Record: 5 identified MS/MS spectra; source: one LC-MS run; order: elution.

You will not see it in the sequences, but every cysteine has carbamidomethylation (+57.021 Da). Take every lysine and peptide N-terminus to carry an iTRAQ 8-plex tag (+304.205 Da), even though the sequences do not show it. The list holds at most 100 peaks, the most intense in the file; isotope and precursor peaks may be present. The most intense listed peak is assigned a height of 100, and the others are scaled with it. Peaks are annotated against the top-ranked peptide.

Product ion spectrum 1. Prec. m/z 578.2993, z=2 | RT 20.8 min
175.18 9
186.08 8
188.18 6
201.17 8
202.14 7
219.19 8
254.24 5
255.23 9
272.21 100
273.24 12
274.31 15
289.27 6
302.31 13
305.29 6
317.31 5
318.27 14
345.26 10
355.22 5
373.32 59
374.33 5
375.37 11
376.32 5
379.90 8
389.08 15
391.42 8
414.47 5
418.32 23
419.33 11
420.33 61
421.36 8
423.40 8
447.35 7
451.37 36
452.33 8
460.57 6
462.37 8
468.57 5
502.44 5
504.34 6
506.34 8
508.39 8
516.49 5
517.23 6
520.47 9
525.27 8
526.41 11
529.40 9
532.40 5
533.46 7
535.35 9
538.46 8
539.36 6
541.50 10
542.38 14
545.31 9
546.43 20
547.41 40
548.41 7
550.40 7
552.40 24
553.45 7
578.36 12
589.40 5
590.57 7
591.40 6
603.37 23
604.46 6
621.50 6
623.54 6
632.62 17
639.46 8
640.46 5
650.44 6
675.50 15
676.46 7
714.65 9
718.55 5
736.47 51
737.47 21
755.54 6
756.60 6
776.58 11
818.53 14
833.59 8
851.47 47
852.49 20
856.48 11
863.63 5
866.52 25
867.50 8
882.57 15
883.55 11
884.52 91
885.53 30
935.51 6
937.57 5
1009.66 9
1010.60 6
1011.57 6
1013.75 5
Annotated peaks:
mz,ion
175.18,y1
274.31,y2
552.40,y4
639.46,y5
736.47,y6
420.33,b1
604.46,b3
882.57,b5
535.35,y4-NH3
421.36,b1 iso1
553.45,y4 iso1
737.47,y6 iso1
Proposed peptide: DPSDYVR 0.85

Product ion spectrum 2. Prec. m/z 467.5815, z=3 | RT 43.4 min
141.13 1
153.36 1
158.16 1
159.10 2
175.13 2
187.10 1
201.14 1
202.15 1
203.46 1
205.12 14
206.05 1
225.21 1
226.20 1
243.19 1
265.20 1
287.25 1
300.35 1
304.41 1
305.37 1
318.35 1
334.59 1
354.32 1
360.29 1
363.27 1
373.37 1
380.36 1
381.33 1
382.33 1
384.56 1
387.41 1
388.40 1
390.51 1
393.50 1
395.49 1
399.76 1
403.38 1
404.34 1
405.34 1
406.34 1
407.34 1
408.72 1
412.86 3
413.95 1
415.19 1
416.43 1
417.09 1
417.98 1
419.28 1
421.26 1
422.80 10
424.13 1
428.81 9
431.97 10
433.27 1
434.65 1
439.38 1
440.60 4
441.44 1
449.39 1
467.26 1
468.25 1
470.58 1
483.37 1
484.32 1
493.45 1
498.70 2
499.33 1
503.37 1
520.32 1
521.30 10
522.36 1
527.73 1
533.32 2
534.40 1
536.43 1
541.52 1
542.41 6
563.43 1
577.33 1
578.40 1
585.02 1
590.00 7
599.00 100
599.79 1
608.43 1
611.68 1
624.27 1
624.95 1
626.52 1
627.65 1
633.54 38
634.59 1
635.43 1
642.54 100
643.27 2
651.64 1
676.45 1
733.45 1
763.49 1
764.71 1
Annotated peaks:
mz,ion
205.12,y2
440.60,y8²⁺
521.30,b2
412.86,b4²⁺
542.41,b7²⁺
599.00,b8²⁺
642.54,b9²⁺
431.97,y8-H2O²⁺
590.00,b8-H2O²⁺
633.54,b9-H2O²⁺
522.36,b2 iso1
Proposed peptide: TDFRDGSISV 0.99

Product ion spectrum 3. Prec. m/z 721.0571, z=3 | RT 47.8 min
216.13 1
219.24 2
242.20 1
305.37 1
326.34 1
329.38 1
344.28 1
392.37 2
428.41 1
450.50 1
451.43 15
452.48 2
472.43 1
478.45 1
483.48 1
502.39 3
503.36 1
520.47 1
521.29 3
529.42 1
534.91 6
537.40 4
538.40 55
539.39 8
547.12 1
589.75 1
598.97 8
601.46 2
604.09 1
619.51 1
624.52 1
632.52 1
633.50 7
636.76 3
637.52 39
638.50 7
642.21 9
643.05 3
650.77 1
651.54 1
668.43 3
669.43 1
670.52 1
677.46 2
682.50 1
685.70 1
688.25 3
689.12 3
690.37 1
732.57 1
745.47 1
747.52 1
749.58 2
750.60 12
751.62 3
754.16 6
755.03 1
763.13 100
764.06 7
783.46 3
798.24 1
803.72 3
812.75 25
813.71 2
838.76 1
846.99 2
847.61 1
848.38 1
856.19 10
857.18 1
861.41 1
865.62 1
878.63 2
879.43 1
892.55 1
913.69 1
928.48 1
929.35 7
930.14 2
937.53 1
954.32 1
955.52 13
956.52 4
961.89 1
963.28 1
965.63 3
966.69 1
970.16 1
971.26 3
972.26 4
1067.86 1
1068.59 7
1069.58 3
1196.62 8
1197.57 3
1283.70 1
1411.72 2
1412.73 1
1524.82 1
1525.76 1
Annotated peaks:
mz,ion
451.43,y1
538.40,y2
637.52,y3
750.60,y4
965.63,y6
521.29,b2
668.43,b3
783.46,b4
955.52,b6
1068.59,b7
534.91,b7²⁺
1196.62,b8
598.97,b8²⁺
642.21,b9²⁺
763.13,b11²⁺
856.19,b13²⁺
633.50,b9-H2O²⁺
754.16,b11-H2O²⁺
803.72,b12-H2O²⁺
846.99,b13-H2O²⁺
812.75,b12²⁺ or y12-NH3²⁺
452.48,y1 iso1
539.39,y2 iso1
638.50,y3 iso1
669.43,b3 iso1
751.62,y4 iso1
956.52,b6 iso1
966.69,y6 iso1
1069.58,b7 iso1
1197.57,b8 iso1
Proposed peptide: SEFDGDLQSQLVSK 0.99

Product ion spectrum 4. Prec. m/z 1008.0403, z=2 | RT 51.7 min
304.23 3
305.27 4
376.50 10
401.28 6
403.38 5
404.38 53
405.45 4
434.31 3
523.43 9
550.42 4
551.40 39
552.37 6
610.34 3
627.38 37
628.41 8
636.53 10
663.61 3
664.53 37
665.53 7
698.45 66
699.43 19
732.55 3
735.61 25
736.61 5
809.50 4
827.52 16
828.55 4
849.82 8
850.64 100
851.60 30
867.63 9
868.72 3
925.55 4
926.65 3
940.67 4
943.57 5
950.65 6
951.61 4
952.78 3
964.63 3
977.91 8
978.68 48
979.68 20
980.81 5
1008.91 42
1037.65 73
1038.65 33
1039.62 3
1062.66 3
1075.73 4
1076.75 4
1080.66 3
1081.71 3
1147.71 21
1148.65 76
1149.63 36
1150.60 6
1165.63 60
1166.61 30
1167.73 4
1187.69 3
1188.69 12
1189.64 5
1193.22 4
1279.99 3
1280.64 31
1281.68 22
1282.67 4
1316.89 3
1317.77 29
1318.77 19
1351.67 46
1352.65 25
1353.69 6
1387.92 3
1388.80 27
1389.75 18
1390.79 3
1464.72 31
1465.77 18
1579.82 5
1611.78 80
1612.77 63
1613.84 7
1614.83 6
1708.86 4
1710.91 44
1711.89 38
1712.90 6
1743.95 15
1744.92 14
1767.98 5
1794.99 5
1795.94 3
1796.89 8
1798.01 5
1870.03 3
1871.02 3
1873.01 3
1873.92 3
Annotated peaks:
mz,ion
401.28,y3
627.38,y5
698.45,y6
827.52,y7
940.67,y8
1037.65,y9
1165.63,y10
1280.64,y11
1351.67,y12
1464.72,y13
1611.78,y14
404.38,b1
551.40,b2
664.53,b3
735.61,b4
850.64,b5
978.68,b6
1075.73,b7
1188.69,b8
1317.77,b9
1388.80,b10
1743.95,b13
610.34,y5-NH3
809.50,y7-H2O
1147.71,y10-H2O
376.50,a1
523.43,a2
636.53,a3
950.65,a6
405.45,b1 iso1
552.37,b2 iso1
628.41,y5 iso1
665.53,b3 iso1
699.43,y6 iso1
736.61,b4 iso1
828.55,y7 iso1
851.60,b5 iso1
979.68,b6 iso1
1038.65,y9 iso1
1166.61,y10 iso1
1189.64,b8 iso1
1281.68,y11 iso1
1318.77,b9 iso1
1352.65,y12 iso1
1389.75,b10 iso1
1465.77,y13 iso1
1612.77,y14 iso1
1744.92,b13 iso1
Proposed peptide: VFLADQPIEAPEEPR 0.99

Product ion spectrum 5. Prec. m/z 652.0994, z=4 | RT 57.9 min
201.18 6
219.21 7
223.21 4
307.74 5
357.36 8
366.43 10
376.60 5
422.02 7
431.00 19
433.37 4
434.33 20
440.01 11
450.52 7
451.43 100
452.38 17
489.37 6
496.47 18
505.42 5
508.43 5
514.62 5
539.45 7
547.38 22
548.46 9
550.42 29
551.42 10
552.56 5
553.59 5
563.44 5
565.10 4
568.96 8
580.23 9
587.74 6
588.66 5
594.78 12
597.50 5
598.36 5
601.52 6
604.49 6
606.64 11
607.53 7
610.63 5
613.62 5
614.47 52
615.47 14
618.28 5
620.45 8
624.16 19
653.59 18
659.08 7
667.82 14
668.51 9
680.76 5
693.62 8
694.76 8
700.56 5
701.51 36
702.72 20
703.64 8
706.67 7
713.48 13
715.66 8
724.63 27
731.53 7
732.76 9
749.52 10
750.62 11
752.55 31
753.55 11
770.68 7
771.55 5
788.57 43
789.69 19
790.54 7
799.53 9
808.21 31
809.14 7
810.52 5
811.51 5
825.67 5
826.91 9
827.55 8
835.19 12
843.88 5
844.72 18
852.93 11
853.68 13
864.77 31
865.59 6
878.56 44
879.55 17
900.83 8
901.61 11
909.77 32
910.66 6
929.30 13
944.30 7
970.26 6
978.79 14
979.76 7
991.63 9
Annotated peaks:
mz,ion
451.43,y1
614.47,y2
701.51,y3
788.57,y4
901.61,y5
693.62,y9²⁺
750.62,y10²⁺
808.21,y11²⁺
864.77,y12²⁺
929.30,y13²⁺
434.33,b1
547.38,b2
749.52,b4
878.56,b5
991.63,b6
667.82,b9²⁺
724.63,b10²⁺
852.93,b12²⁺
909.77,b13²⁺
433.37,y1-H2O
731.53,b4-H2O
715.66,b10-H2O²⁺
620.45,a3
452.38,y1 iso1
548.46,b2 iso1
615.47,y2 iso1
789.69,y4 iso1
879.55,b5 iso1
Proposed peptide: ELTTEIDNNIEQISSYK 0.99

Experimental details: Sample origin: Rattus rattus. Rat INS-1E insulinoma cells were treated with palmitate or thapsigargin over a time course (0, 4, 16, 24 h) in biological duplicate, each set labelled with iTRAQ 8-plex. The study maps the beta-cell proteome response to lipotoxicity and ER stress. Sample conditions: material: INS-1E insulinoma cells; strain: INS-1E. Enzymatic digestion was performed using trypsin. Instrument: LTQ Orbitrap Velos, CID. Expect fragment mass errors of up to 0.5 m/z.